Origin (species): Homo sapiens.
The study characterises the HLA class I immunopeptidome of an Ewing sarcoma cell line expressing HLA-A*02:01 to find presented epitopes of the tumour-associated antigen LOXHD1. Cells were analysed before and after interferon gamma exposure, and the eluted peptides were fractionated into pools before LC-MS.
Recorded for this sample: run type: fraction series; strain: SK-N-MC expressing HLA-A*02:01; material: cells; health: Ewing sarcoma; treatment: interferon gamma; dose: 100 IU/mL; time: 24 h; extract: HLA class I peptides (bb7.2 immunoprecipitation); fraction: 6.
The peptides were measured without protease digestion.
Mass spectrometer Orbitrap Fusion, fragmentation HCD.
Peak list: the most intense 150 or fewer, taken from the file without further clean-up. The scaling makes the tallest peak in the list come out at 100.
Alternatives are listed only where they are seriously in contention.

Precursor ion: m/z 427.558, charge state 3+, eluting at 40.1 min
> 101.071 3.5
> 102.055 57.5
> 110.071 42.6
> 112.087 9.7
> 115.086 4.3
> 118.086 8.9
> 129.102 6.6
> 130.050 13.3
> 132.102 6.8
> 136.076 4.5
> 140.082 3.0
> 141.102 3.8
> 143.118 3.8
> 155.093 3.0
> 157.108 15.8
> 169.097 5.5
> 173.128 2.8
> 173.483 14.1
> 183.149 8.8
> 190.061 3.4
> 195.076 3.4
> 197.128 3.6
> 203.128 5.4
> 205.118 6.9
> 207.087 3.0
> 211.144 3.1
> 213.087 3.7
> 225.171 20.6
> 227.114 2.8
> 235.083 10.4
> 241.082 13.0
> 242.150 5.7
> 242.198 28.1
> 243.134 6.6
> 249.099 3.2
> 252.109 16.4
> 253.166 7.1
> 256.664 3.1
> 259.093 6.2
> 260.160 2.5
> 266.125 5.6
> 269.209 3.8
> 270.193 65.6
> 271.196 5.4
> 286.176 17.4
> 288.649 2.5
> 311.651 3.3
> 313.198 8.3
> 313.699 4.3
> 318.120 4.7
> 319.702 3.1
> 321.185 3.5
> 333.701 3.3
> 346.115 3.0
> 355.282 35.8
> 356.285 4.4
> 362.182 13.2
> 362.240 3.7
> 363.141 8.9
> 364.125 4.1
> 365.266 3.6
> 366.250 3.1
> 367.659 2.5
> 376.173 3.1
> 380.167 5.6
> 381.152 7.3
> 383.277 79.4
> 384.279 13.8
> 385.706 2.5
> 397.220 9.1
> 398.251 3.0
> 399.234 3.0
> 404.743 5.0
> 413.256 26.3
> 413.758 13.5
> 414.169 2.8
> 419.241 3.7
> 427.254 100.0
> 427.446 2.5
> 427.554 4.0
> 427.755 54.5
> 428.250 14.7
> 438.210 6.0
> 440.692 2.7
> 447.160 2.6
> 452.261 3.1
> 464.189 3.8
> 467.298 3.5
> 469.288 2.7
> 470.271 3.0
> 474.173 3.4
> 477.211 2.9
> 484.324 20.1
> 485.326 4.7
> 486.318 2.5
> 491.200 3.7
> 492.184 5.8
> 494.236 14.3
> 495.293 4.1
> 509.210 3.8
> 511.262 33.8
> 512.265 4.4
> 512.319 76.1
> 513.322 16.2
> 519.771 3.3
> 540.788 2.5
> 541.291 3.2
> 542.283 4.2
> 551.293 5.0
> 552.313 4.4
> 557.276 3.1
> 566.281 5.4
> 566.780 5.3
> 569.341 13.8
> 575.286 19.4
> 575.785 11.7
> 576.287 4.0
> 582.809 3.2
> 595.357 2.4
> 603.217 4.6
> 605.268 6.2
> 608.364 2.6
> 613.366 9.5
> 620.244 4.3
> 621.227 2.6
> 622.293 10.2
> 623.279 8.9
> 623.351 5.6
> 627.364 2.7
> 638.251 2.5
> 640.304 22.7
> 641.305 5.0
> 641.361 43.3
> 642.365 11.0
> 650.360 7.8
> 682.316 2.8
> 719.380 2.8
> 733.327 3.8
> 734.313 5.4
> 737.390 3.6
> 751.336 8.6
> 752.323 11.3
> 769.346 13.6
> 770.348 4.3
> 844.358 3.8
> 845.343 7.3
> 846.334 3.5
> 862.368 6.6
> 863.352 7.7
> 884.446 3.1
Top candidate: RLLEEENHQL
How sure: 0.99
Runners-up: -
Mods: none
Intensity explained: 57%
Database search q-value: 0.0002
Organism: Homo sapiens
Fragment matches: y1 = 132.10, y2 = 260.16, y3 = 397.22, y4 = 511.26, y5 = 640.30, y6 = 769.35, b2 = 270.19, b3 = 383.28, b4 = 512.32, b4^2 = 256.66, b5 = 641.36, b5^2 = 321.19, b6^2 = 385.71, b7 = 884.45, b9^2 = 575.29, y2-H2O = 242.15, y2-NH3 = 243.13, y4-NH3 = 494.24, y5-H2O = 622.29, y5-NH3 = 623.28, y5-H2O^2 = 311.65, y6-H2O = 751.34, y6-NH3 = 752.32, y6-H2O^2 = 376.17, y7-H2O^2 = 440.69, b2-NH3 = 253.17, b3-H2O = 365.27, b3-NH3 = 366.25, b4-NH3 = 495.29, b5-H2O = 623.35, b9-H2O^2 = 566.28, a2 = 242.20, a3 = 355.28, a4 = 484.32, a5 = 613.37, int EE-H2O = 241.08, int NH = 252.11, int EE = 259.09, int HQ = 266.13, int ENH-H2O = 363.14, int NHQ = 380.17, int ENH = 381.15, int ENHQ = 509.21, immonium Q = 101.07, immonium E = 102.06, immonium H = 110.07, immonium R-NH3 = 112.09, b2+i = 271.20, a3+i = 356.29, b3+i = 384.28, a4+i = 485.33, y4+i = 512.27, b4+i = 513.32, b9-H2O^2+i = 566.78, b9^2+i = 575.79, b9^2+2i = 576.29, y5+i = 641.31, b5+i = 642.37, y6+i = 770.35